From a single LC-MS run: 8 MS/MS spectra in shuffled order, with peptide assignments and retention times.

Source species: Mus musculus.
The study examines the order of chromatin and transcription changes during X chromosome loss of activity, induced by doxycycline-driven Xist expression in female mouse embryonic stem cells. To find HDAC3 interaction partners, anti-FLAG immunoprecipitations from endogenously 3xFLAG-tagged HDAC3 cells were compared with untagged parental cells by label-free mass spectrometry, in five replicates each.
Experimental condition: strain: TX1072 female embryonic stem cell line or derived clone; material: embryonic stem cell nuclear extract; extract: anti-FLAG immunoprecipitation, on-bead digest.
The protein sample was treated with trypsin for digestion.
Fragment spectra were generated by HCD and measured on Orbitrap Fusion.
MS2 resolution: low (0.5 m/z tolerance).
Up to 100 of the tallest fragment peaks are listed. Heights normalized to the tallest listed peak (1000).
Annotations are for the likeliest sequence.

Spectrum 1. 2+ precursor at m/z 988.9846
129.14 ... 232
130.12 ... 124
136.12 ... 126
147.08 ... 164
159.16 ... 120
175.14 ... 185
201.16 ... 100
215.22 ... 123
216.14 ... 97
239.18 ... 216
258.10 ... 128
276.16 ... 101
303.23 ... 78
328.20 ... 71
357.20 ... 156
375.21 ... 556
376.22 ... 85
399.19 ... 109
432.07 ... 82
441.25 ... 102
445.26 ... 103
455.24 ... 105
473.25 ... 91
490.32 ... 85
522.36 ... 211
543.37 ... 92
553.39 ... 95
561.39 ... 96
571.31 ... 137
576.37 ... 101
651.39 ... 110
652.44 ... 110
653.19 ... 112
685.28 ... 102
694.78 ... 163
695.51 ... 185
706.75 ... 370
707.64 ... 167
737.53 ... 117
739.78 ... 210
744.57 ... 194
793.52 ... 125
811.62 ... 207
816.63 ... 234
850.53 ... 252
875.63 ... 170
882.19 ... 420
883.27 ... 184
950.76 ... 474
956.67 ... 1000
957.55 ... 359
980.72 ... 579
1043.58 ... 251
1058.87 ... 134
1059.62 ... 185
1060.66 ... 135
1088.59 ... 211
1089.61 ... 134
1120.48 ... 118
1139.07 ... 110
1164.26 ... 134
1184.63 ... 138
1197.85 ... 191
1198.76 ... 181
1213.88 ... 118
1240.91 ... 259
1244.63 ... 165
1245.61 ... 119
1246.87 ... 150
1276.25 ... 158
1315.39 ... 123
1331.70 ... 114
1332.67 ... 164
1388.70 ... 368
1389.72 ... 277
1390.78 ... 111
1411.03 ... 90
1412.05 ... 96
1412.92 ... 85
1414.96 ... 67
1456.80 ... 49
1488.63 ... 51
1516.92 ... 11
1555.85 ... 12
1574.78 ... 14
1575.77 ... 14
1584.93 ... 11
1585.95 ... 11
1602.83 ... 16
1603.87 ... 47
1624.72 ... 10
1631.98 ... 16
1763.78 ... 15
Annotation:
ion	m/z
y1 +K	147.08
y3 +PM	375.21
y4 +F	522.36
y5 +E	651.39
y7 +AQ	850.53
y9 +TH	1088.59
y11 +GV	1244.63
y12 +S	1331.70
y13 +G	1388.70
y14^2+ +V	744.57
y16^2+ +GS	816.63
y17^2+ +M	882.19
b2 +LT	215.22
b5 +MGS	490.32
b16	1602.83
y1-18	129.14
y3-18	357.20
b3-18	328.20
b6-18	571.31
a6	561.39
y3 iso1	376.22
y9 iso1	1089.61
y11 iso1	1245.61
y13 iso1	1389.72
Potential peptides: {"LTMGSVGSGVTHAQEFPMK": "secure, 99%"}
Eluted at 44.2 min

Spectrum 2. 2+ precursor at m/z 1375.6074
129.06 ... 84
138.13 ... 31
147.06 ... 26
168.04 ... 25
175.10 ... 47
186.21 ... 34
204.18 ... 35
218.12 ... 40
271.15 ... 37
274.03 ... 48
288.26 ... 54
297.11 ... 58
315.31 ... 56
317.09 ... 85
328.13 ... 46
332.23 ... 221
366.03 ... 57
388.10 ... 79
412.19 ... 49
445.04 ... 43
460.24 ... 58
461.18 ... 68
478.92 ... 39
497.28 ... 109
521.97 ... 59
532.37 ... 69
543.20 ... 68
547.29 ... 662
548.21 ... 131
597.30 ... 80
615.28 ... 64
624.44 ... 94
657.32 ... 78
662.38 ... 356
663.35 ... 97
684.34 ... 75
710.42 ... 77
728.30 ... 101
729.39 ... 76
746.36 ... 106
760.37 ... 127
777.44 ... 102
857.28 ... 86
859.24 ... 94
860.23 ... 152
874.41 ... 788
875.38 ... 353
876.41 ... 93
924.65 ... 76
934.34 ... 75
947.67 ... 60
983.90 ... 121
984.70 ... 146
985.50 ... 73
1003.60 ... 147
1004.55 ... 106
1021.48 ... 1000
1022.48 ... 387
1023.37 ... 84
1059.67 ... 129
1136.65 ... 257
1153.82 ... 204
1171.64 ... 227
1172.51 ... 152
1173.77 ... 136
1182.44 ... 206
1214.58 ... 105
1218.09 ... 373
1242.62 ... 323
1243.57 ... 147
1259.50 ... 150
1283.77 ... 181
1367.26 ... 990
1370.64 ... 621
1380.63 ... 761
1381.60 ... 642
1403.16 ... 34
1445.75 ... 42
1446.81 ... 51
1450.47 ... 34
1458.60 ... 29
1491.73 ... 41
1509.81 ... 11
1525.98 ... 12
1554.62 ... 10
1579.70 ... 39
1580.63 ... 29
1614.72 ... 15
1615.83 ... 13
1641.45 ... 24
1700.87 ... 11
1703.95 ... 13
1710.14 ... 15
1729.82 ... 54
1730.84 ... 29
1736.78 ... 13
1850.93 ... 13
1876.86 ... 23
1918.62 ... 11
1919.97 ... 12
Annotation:
ion	m/z
y1 +K	147.06
y2 +A	218.12
y3 +N	332.23
y4 +Q	460.24
y5 +S	547.29
y6 +D	662.38
y7 +D	777.44
y8 +P	874.41
y9 +F	1021.48
y10 +D	1136.65
y11 +F	1283.77
y12 +P	1380.63
y14 +AQ	1579.70
y15^2+ +H	859.24
y19^2+	1059.67
y21^2+ +ST	1153.82
y22^2+ +G	1182.44
b3 +MGQ	317.09
b4 +A	388.10
b6 +GS	532.37
b8 +TI	746.36
b12	1171.64
b13 +A	1242.62
b14 +Q	1370.64
b16 +PF	1614.72
b17 +D	1729.82
b18 +F	1876.86
y1-18	129.06
y3-17	315.31
y7-17	760.37
y13-17	1491.73
b7-18	615.28
b8-18	728.30
a13	1214.58
y5 iso1	548.21
y6 iso1	663.35
y8 iso1	875.38
y9 iso1	1022.48
b12 iso1	1172.51
b13 iso1	1243.57
y12 iso1	1381.60
y14 iso1	1580.63
b16 iso1	1615.83
b17 iso1	1730.84
Potential peptides: {"MGQAGSTISNSHAQPFDFPDDSQNAK": "secure, 99%"}
Eluted at 42.5 min

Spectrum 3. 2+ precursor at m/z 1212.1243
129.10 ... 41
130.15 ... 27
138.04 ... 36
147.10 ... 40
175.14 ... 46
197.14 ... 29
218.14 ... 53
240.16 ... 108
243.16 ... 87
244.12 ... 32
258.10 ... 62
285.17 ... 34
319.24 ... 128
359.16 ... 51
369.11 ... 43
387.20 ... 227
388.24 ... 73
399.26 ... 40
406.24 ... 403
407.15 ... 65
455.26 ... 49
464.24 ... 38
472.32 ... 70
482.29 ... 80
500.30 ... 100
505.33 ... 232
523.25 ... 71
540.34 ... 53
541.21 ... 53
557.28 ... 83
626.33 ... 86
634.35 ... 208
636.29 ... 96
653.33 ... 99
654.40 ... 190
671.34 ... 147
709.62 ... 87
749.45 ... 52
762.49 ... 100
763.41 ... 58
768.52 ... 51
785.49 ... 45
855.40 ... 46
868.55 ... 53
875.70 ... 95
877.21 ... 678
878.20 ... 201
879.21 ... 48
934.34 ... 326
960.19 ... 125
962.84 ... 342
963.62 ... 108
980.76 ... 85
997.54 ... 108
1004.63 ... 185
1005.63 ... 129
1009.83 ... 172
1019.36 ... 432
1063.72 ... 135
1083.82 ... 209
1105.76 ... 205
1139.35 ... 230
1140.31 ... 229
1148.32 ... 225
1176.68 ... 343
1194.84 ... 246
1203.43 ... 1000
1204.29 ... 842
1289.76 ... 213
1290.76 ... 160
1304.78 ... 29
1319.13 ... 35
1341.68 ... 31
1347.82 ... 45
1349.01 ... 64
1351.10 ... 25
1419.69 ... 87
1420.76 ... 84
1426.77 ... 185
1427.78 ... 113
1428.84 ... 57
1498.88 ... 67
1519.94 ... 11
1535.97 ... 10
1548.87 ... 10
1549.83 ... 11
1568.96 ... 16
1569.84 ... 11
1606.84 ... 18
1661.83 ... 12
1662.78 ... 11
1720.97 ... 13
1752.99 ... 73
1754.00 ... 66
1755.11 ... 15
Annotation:
ion	m/z
y1 +K	147.10
y2 +A	218.14
y3 +T	319.24
y4 +S	406.24
y5 +V	505.33
y6 +E	634.35
y7 +K	762.49
y8 +L	875.70
y9 +E	1004.63
y11 +GD	1176.68
y12 +L	1289.76
y13 +H	1426.77
y14^2+ +A	749.45
y17 +PSA	1752.99
y17^2+	877.21
y18^2+ +N	934.34
y19^2+ +G	962.84
y20^2+ +L	1019.36
y21^2+ +E	1083.82
b3 +GSL	258.10
b4 +E	387.20
b5 +L	500.30
b6 +G	557.28
b7 +N	671.34
b8 +P	768.52
b9 +S	855.40
b11 +AA	997.54
b14 +HLG	1304.78
b15 +D	1419.69
b16 +E	1548.87
b17 +L	1661.83
b19^2+ +KE	960.19
y1-18	129.10
b3-18	240.16
b4-18	369.11
b5-18	482.29
b7-18	653.33
b7-17	654.40
a4	359.16
a5	472.32
prec-18^2+	1203.43
y4 iso1	407.15
y7 iso1	763.41
y9 iso1	1005.63
y12 iso1	1290.76
b15 iso1	1420.76
y13 iso1	1427.78
b16 iso1	1549.83
b17 iso1	1662.78
y17 iso1	1754.00
Potential peptides: {"GSLELGNPSAAHLGDELKEVSTAK": "secure, 99%"}
Eluted at 53.6 min

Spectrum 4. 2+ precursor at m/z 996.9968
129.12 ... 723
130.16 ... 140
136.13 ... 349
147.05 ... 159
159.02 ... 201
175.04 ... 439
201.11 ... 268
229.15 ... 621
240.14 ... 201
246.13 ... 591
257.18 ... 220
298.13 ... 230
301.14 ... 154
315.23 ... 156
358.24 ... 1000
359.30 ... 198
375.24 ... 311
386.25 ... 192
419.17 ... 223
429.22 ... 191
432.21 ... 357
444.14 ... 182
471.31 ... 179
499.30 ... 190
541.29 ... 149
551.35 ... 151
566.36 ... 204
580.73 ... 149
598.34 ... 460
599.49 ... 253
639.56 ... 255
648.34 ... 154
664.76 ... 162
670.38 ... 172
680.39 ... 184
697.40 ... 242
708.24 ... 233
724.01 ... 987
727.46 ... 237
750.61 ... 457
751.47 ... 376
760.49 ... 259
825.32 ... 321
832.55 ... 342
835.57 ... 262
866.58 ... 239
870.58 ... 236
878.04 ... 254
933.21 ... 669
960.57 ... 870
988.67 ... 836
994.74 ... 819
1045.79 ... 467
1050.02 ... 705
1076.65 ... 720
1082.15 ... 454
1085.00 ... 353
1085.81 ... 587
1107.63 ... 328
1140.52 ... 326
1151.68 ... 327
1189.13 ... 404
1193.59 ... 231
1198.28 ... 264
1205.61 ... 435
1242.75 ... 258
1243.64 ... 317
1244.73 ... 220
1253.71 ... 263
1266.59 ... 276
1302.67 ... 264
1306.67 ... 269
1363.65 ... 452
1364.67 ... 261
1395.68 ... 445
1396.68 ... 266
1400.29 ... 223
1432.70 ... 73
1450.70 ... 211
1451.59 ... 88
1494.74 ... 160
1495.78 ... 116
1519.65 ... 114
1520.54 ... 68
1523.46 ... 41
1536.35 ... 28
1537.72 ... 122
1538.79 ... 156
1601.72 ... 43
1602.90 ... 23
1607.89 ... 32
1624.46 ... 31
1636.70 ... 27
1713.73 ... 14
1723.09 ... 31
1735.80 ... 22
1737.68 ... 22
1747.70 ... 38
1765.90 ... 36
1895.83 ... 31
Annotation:
ion	m/z
y1 +R	175.04
y2 +A	246.13
y7	760.49
y10 +DFE	1151.68
y11 +D	1266.59
y12 +E	1395.68
y13 +V	1494.74
y14 +L	1607.89
y16^2+ +KE	933.21
b2 +KK	257.18
b3 +E	386.25
b4 +L	499.30
b5 +V	598.34
b6 +E	727.46
b12^2+	724.01
b15 +VSD	1747.70
b2-17	240.14
b7-17	825.32
a2	229.15
a3	358.24
a4	471.31
y12 iso1	1396.68
y13 iso1	1495.78
Potential peptides: {"KKELVEDDFEVNVSDAR": "secure, 99%"}
Eluted at 33.9 min

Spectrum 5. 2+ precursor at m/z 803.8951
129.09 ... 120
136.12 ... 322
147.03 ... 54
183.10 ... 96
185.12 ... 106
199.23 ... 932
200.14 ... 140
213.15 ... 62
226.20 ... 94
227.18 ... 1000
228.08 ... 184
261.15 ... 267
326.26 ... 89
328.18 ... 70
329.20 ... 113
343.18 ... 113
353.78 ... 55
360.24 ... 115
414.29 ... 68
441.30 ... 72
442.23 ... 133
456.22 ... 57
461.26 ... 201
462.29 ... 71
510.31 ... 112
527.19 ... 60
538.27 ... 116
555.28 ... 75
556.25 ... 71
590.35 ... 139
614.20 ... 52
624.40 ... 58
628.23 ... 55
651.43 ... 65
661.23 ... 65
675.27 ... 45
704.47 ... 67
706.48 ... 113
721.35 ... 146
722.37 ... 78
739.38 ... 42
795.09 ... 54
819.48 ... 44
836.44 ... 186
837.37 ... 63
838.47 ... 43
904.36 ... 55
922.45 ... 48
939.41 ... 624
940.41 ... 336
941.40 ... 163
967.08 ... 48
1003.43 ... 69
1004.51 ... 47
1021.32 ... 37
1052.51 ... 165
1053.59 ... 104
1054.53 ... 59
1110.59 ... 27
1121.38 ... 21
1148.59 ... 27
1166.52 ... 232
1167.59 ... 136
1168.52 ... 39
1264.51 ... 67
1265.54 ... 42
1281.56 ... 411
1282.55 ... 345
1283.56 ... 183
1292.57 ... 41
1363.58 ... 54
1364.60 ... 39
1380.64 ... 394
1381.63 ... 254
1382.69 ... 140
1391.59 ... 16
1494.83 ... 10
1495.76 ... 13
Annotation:
ion	m/z
y1 +K	147.03
y2 +N	261.15
y3 +V	360.24
y4 +T	461.26
y5 +E	590.35
y6 +M	721.35
y7 +D	836.44
y8 +C	939.41
y9 +L	1052.51
y10 +N	1166.52
y11 +D	1281.56
y12 +V	1380.64
b2 +IL	227.18
b3 +V	326.26
b4 +D	441.30
b5 +N	555.28
y1-18	129.09
y3-17	343.18
y8-17	922.45
y10-18	1148.59
y11-17	1264.51
y12-17	1363.58
b5-17	538.27
b6-17	651.43
a2	199.23
prec-18^2+	795.09
y4 iso1	462.29
y6 iso1	722.37
y7 iso1	837.37
y8 iso1	940.41
y9 iso1	1053.59
y10 iso1	1167.59
y11-17 iso1	1265.54
y11 iso1	1282.55
y12-17 iso1	1364.60
y12 iso1	1381.63
Potential peptides: {"ILVDNLCDMETVNK": "secure, 99%"}
Eluted at 68.7 min

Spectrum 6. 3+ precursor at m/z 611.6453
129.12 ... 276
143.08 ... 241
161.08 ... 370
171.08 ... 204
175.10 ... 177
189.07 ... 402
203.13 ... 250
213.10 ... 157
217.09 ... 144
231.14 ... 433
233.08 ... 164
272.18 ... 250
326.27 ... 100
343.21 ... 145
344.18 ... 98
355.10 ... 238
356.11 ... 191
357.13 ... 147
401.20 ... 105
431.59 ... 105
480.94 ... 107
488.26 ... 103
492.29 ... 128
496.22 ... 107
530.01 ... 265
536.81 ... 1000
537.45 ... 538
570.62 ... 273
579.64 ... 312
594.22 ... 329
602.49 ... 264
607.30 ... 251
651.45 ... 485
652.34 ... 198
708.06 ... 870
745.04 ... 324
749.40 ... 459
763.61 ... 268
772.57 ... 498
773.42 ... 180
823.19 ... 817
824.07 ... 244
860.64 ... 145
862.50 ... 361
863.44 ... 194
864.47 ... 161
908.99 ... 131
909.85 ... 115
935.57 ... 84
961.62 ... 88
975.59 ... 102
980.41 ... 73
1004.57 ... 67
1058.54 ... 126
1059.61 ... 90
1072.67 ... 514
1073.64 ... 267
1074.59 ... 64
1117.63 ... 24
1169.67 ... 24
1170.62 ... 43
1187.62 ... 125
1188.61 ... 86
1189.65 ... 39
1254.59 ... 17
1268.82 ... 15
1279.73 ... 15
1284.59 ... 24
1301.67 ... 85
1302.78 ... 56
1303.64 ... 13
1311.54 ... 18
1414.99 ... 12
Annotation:
ion	m/z
y5	492.29
y7 +EK	749.40
y8 +I	862.50
y8^2+	431.59
y9 +L	975.59
y9^2+	488.26
y9^3+	326.27
y10 +P	1072.67
y10^2+	536.81
y11 +D	1187.62
y11^2+	594.22
y12 +N	1301.67
y12^2+	651.45
y13^2+ +L	708.06
y14^2+ +E	772.57
y15^2+ +T	823.19
b2 +ST	189.07
b11^2+	607.30
y1-18	129.12
y2-17	217.09
y11-18	1169.67
y11-17	1170.62
y12-17	1284.59
y14-18^2+	763.61
b2-18	171.08
b3-18	272.18
b4-18	401.20
a2	161.08
y8 iso1	863.44
y10 iso1	1073.64
y11 iso1	1188.61
y12 iso1	1302.78
Potential peptides: {"STTELNDPLIEKNGSSK": "secure, 99%"}
Eluted at 23.7 min

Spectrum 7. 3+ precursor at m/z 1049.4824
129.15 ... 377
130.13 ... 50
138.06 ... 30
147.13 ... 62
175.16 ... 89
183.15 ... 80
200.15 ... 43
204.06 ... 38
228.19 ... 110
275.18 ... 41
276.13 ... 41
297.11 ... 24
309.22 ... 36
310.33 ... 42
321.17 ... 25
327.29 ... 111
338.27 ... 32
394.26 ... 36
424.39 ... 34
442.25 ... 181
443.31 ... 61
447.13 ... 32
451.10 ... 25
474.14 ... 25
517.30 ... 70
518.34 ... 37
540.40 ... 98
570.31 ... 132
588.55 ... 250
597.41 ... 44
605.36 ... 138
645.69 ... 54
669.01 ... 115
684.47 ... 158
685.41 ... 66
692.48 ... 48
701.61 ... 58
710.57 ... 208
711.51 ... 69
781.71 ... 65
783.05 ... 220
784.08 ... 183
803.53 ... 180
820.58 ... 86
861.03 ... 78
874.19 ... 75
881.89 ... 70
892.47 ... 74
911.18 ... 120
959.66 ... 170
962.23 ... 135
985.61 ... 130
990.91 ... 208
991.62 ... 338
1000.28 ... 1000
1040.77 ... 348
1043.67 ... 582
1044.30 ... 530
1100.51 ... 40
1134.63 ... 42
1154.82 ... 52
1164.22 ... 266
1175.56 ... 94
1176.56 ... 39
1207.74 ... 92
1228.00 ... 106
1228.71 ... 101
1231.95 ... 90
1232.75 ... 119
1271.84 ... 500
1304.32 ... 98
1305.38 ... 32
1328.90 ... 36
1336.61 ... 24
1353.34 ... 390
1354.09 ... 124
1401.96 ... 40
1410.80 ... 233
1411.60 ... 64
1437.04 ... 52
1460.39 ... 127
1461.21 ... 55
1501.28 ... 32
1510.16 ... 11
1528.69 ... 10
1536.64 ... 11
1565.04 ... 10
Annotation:
ion	m/z
y1 +K	147.13
y2 +K	275.18
y5 +PPA	540.40
y6 +G	597.41
y7 +S	684.47
y11	1175.56
y11^2+	588.55
y13^2+ +ED	710.57
y15^2+ +AD	803.53
y16^2+ +D	861.03
y18^2+ +SD	962.23
y21^2+ +FQE	1164.22
y22^2+ +Q	1228.00
y23^2+ +S	1271.84
y24^2+ +Y	1353.34
y25^2+ +D	1410.80
y26^2+ +V	1460.39
b2 +KV	228.19
b3 +V	327.29
b4 +D	442.25
b5 +Y	605.36
b6 +S	692.48
b7 +Q	820.58
b21^2+	1231.95
b23^2+ +SG	1304.32
y1-18	129.15
b3-18	309.22
b3-17	310.33
b4-18	424.39
a2	200.15
prec-18^3+	1043.67
y7 iso1	685.41
y11 iso1	1176.56
Potential peptides: {"KVVDYSQFQESDDADEDYGRDSGPPAKK": "secure, 99%"}
Eluted at 24.2 min

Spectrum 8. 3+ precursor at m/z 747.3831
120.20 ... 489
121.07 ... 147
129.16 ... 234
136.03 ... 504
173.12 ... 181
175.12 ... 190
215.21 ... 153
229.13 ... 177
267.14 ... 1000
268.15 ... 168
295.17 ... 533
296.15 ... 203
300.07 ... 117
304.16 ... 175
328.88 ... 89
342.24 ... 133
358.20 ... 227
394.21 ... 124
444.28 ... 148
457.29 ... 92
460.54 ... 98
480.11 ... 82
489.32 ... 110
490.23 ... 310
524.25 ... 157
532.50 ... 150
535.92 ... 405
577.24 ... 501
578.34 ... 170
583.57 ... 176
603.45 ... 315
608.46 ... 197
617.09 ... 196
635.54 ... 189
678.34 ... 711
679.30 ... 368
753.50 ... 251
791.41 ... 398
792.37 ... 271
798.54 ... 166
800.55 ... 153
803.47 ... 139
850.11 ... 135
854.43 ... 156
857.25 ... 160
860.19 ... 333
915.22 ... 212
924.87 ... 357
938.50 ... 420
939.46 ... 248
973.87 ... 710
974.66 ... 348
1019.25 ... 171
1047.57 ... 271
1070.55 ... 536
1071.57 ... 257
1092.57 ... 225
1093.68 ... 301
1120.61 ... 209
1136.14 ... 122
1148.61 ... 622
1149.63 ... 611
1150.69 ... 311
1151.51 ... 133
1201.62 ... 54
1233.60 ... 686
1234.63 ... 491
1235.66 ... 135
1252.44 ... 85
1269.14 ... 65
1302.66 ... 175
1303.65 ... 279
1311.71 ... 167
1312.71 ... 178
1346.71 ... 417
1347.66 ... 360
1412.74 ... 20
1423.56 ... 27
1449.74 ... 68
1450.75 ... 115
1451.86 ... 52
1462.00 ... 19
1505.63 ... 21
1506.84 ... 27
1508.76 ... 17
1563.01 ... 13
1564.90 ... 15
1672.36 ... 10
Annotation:
ion	m/z
y1 +R	175.12
y2 +E	304.16
y4 +GE	490.23
y5 +S	577.24
y6 +T	678.34
y7 +L	791.41
y8 +F	938.50
y10 +PL	1148.61
y11 +Y	1311.71
y13 +GH	1505.63
y13^2+	753.50
y14^3+ +V	535.92
y17^2+ +VEI	973.87
b2 +FF	295.17
b3 +V	394.21
b9	1092.57
b11 +PL	1302.66
b12 +F	1449.74
y16-18^2+	915.22
a2	267.14
F immonium	120.20
Y immonium	136.03
y5 iso1	578.34
y6 iso1	679.30
y8 iso1	939.46
Potential peptides: {"FFVEIVGHYPLFLTSGEER": "secure, 99%"}
Eluted at 92.9 min